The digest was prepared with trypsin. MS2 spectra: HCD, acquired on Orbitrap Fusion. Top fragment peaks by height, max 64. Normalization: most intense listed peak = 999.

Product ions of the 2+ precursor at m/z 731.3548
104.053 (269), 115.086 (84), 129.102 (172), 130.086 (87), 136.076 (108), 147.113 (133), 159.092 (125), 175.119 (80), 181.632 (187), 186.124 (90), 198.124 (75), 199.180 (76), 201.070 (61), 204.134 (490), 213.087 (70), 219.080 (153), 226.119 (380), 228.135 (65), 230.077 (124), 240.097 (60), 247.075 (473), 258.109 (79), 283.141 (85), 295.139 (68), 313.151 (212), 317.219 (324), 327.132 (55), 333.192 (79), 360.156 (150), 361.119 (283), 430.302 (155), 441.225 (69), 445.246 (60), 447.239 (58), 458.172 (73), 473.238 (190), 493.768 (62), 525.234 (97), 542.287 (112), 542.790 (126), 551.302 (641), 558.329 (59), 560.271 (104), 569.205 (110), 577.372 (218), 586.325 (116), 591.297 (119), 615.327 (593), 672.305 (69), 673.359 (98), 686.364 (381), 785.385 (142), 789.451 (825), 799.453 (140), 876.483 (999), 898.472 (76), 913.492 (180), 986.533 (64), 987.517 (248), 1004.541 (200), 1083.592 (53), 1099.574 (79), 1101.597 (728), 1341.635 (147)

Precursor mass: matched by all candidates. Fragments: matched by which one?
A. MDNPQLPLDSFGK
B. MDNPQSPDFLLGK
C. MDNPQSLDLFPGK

Selected: B, MDNPQSPDFLLGK. Counting the matched b and y ions gives 9 for A, 13 for B and 10 for C.

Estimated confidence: 99%
Peak assignments: 104.05 (imm(M)), 129.10 (y1-H2O), 130.09 (y1-NH3), 147.11 (y1), 186.12 (y2-H2O), 198.12 (internal-PQ-CO), 204.13 (y2), 213.09 (internal-PD), 219.08 (a2), 226.12 (internal-PQ), 230.08 (internal-DN), 247.08 (b2), 295.14 (internal-PQS-H2O), 313.15 (internal-PQS), 317.22 (y3), 327.13 (internal-DNP), 360.16 (internal-PDF), 361.12 (b3), 430.30 (y4), 458.17 (b4), 473.24 (internal-PDFL), 493.77 (y9-H2O^2), 525.23 (internal-PQSPD), 542.79 (y10-NH3^2), 551.30 (y10^2), 569.21 (b5-NH3), 577.37 (y5), 586.33 (internal-PDFLL), 789.45 (y7), 876.48 (y8), 986.53 (y9-H2O), 987.52 (y9-NH3), 1004.54 (y9), 1083.59 (y10-H2O), 1101.60 (y10)